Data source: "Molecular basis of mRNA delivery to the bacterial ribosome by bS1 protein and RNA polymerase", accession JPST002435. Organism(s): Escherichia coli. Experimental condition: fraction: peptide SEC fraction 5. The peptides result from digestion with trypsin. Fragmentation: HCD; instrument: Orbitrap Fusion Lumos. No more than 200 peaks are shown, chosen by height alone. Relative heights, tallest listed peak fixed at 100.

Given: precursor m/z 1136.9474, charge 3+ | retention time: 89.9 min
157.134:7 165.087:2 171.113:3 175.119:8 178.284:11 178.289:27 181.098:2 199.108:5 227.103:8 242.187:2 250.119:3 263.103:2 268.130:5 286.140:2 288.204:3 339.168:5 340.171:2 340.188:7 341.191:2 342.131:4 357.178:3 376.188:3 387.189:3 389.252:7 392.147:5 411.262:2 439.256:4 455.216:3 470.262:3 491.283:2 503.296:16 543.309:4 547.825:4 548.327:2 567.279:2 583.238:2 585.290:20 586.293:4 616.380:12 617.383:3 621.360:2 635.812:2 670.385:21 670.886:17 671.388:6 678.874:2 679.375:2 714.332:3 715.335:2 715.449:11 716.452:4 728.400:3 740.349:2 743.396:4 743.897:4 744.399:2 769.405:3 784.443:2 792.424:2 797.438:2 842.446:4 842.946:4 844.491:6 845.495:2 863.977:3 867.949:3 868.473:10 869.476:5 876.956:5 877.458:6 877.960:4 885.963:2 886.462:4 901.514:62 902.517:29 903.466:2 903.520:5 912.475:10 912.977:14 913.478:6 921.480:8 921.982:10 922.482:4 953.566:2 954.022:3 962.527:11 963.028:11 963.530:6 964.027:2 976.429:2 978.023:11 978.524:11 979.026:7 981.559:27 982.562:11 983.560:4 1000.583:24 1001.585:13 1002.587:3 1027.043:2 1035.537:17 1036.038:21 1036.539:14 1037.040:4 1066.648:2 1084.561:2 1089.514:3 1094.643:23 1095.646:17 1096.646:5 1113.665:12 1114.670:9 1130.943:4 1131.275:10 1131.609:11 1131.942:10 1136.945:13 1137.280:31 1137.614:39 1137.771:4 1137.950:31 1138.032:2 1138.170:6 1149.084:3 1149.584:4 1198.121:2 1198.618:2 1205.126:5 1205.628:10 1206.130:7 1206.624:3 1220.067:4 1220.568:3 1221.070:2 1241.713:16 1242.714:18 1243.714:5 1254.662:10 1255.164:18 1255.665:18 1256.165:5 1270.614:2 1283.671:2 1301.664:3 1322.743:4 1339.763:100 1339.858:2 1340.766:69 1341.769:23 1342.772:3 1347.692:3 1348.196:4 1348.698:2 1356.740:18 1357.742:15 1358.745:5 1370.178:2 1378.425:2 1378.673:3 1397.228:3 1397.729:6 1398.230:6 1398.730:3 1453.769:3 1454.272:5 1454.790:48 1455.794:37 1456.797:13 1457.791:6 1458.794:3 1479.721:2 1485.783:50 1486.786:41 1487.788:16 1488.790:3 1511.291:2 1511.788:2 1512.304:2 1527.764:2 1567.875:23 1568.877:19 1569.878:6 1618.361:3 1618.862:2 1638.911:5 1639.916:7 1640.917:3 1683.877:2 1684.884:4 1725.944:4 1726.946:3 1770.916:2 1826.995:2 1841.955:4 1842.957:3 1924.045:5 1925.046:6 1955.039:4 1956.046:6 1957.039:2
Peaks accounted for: {"175.119": "y1 +R", "288.204": "y2 +I", "389.252": "y3 +T", "503.296": "y4 +N", "616.380": "y5 +L", "715.449": "y6 +V", "844.491": "y7 +E", "901.514": "y8 +G", "1000.583": "y9 +V", "1113.665": "y10 +L", "1242.714": "y11 +E", "1339.763": "y12 +P", "670.385": "y12^2", "1454.790": "y13 +D", "1567.875": "y14 +L", "784.443": "y14^2", "1638.911": "y15 +A", "1725.944": "y16 +S", "1826.995": "y17 +T", "1924.045": "y18 +P", "962.527": "y18^2", "1027.043": "y19^2 +E", "1084.561": "y20^2 +D", "543.309": "b5", "769.405": "b7 +PE", "868.473": "b8 +V", "981.559": "b9 +I", "491.283": "b9^2", "1094.643": "b10 +L", "547.825": "b10^2", "1241.713": "b11 +F", "621.360": "b11^2", "1356.740": "b12 +D", "678.874": "b12^2", "1485.783": "b13 +E", "743.396": "b13^2", "1683.877": "b15 +PT", "842.446": "b15^2", "1770.916": "b16 +S", "885.963": "b16^2", "1841.955": "b17 +A", "921.480": "b17^2", "1955.039": "b18 +L", "978.023": "b18^2", "1035.537": "b19^2 +D", "1205.126": "b22^2 +PEL", "1254.662": "b23^2 +V", "1347.692": "b25^2 +GE", "1397.228": "b26^2 +V", "1453.769": "b27^2 +L", "1322.743": "y12-17", "954.022": "y18-17^2", "1149.084": "y21-18^2", "1205.628": "y22-18^2", "876.956": "b16-18^2", "912.475": "b17-18^2", "157.134": "a2", "953.566": "a9", "1066.648": "a10", "1457.791": "a13", "1130.943": "prec-18^3", "1131.275": "prec-17^3", "1136.945": "prec^3", "171.113": "internal PT-28", "181.098": "internal PT-18", "199.108": "internal PT", "227.103": "internal PE", "263.103": "internal FD", "268.130": "internal PTS-18", "286.140": "internal PTS", "340.188": "internal PEL", "342.131": "internal DEP", "357.178": "internal PTSA", "376.188": "internal LFD", "387.189": "internal SALD", "392.147": "internal FDE", "439.256": "internal PEVI", "455.216": "internal LDPE", "470.262": "internal PTSAL", "585.290": "internal PTSALD", "341.191": "internal PEL iso1", "548.327": "b10^2 iso1", "586.293": "internal PTSALD iso1", "617.383": "y5 iso1", "670.886": "y12^2 iso1", "671.388": "y12^2 iso2", "679.375": "b12^2 iso1", "716.452": "y6 iso1", "743.897": "b13^2 iso1", "744.399": "b13^2 iso2", "842.946": "b15^2 iso1", "845.495": "y7 iso1", "869.476": "b8 iso1", "877.458": "b16-18^2 iso1", "877.960": "b16-18^2 iso2", "886.462": "b16^2 iso1", "902.517": "y8 iso1", "903.520": "y8 iso2", "912.977": "b17-18^2 iso1", "913.478": "b17-18^2 iso2", "921.982": "b17^2 iso1", "922.482": "b17^2 iso2", "963.028": "y18^2 iso1", "963.530": "y18^2 iso2", "964.027": "y18^2 iso3", "978.524": "b18^2 iso1", "979.026": "b18^2 iso2", "982.562": "b9 iso1", "983.560": "b9 iso2", "1001.585": "y9 iso1", "1002.587": "y9 iso2", "1036.038": "b19^2 iso1", "1036.539": "b19^2 iso2", "1037.040": "b19^2 iso3", "1095.646": "b10 iso1", "1096.646": "b10 iso2", "1114.670": "y10 iso1", "1131.609": "prec-17^3 iso1", "1131.942": "prec-17^3 iso2", "1137.280": "prec^3 iso1", "1137.614": "prec^3 iso2", "1137.950": "prec^3 iso3", "1149.584": "y21-18^2 iso1", "1206.130": "y22-18^2 iso1", "1206.624": "y22-18^2 iso2", "1243.714": "y11 iso1", "1255.164": "b23^2 iso1", "1255.665": "b23^2 iso2", "1256.165": "b23^2 iso3", "1340.766": "y12 iso1", "1341.769": "y12 iso2", "1342.772": "y12 iso3", "1348.196": "b25^2 iso1", "1348.698": "b25^2 iso2", "1357.742": "b12 iso1", "1358.745": "b12 iso2", "1397.729": "b26^2 iso1", "1398.230": "b26^2 iso2", "1398.730": "b26^2 iso3", "1454.272": "b27^2 iso1", "1455.794": "y13 iso1", "1456.797": "y13 iso2", "1458.794": "a13 iso1", "1486.786": "b13 iso1", "1487.788": "b13 iso2", "1488.790": "b13 iso3", "1568.877": "y14 iso1", "1569.878": "y14 iso2", "1639.916": "y15 iso1", "1640.917": "y15 iso2", "1726.946": "y16 iso1", "1842.957": "b17 iso1", "1925.046": "y18 iso1", "1956.046": "b18 iso1", "1957.039": "b18 iso2"}
Putative IDs:
#1 ALAMRPEVILFDEPTSALDPELVGEVLNTIR (99%)
Modified residues: none | Monoisotopic mass: 3407.8010 Da | Explained intensity: 91% | Bonds covered: 25 of 30 | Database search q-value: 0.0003 | From protein: L-cystine transport system ATP-binding protein TcyN (tcyN, P37774) | Measured neutral mass: 3407.820 Da | Residues the ladder does not order: A1-R5, P6-E7